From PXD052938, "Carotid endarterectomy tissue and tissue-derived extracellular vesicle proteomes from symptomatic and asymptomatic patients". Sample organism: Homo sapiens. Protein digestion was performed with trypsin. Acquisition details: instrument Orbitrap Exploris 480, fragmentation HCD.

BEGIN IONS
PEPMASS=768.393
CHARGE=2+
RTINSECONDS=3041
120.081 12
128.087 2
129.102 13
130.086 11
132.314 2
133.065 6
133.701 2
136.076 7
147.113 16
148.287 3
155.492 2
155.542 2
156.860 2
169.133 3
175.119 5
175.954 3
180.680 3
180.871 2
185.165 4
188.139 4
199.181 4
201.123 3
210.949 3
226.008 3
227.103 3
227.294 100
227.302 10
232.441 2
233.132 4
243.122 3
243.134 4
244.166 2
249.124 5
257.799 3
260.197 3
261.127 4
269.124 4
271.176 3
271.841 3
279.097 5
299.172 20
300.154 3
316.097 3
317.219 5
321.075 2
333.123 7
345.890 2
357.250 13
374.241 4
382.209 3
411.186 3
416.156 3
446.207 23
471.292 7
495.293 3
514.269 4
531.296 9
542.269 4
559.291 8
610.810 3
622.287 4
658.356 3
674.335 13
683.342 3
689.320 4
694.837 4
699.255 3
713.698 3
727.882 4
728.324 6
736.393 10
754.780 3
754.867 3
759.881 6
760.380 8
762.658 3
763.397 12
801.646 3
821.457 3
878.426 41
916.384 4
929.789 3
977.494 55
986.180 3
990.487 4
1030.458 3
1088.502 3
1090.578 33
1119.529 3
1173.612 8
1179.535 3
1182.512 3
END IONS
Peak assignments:
* 147.11 = y1
* 260.20 = y2
* 357.25 = y3
* 471.29 = y4
* 763.40 = y6
* 878.43 = y7
* 977.49 = y8
* 1090.58 = y9
* 683.34 = y11^2
* 299.17 = b3
* 446.21 = b4
* 559.29 = b5
* 658.36 = b6
* 1179.54 = b10
* 129.10 = y1-18
* 130.09 = y1-17
* 1173.61 = y10-64
* 674.34 = y11-18^2
* 382.21 = b4-64
* 495.29 = b5-64
* 542.27 = b5-17
* 271.18 = a3
* 531.30 = a5
* 736.39 = precursor-64^2
* 759.88 = precursor-17^2
* 233.13 = int(M[+15.9949]I-28)
* 261.13 = int(M[+15.9949]I)
* 279.10 = int(DY)
* 333.12 = int(GQM[+15.9949])
* 136.08 = immonium Y
* 760.38 = precursor-17^2 isotope
Suggested sequence: LGQM[+15.9949]IVDYENPLK (near certain)
Modified residues: oxidation on M4; Share of listed intensity explained: 54%; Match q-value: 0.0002; Organism: Homo sapiens; Order not fixed by the main ion series: L1-G2, Y8-E9